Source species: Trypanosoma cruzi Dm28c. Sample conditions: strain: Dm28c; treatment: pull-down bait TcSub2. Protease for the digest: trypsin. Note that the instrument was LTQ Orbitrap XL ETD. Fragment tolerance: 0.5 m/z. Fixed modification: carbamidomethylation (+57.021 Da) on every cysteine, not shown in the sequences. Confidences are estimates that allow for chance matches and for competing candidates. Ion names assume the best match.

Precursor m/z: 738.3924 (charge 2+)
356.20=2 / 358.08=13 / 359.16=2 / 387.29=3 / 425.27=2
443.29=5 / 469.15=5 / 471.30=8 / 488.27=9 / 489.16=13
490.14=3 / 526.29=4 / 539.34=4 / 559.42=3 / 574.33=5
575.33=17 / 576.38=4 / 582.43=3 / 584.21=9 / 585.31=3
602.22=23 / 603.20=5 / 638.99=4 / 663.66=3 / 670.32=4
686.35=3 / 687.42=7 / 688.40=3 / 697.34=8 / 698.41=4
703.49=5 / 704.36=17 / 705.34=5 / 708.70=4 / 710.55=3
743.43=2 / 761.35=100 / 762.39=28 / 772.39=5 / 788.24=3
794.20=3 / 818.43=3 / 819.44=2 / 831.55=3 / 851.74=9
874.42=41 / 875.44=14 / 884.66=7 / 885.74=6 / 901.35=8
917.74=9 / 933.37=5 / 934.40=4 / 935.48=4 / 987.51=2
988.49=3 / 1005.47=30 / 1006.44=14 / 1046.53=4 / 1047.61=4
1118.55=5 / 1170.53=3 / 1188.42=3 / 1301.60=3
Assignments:
| m/z | ion |
|---|---|
| 387.29 | y3 +VIR |
| 488.27 | y4 +T |
| 575.33 | y5 +S |
| 704.36 | y6 +E |
| 761.35 | y7 +G |
| 874.42 | y8 +I |
| 1005.47 | y9 +M |
| 1118.55 | y10 +I |
| 358.08 | b3 +IDE |
| 602.22 | b5 +IM |
| 772.39 | b7 +IG |
| 901.35 | b8 +E |
| 1301.60 | b12 |
| 686.35 | y6-H2O |
| 743.43 | y7-H2O |
| 987.51 | y9-H2O |
| 584.21 | b5-H2O |
| 697.34 | b6-H2O |
| 1170.53 | b11-H2O |
| 443.29 | a4 |
| 574.33 | a5 |
| 471.30 | b4 or y4-NH3 |
| 359.16 | b3 isotope |
| 576.38 | y5 isotope |
| 585.31 | b5-H2O isotope |
| 603.20 | b5 isotope |
| 698.41 | b6-H2O isotope |
| 705.34 | y6 isotope |
| 762.39 | y7 isotope |
| 875.44 | y8 isotope |
| 1006.44 | y9 isotope |
First choice: IDEIMIGESTVIR (confidence 99%)
Modifications: none; Chemical formula: C63H110N16O22S; Source protein: CCT-beta (TCDM_04540, V5BL37); Protein positions: 348-360; Neutral mass: 1474.770 Da; Residues the ladder does not order: I1-E3, V11-I12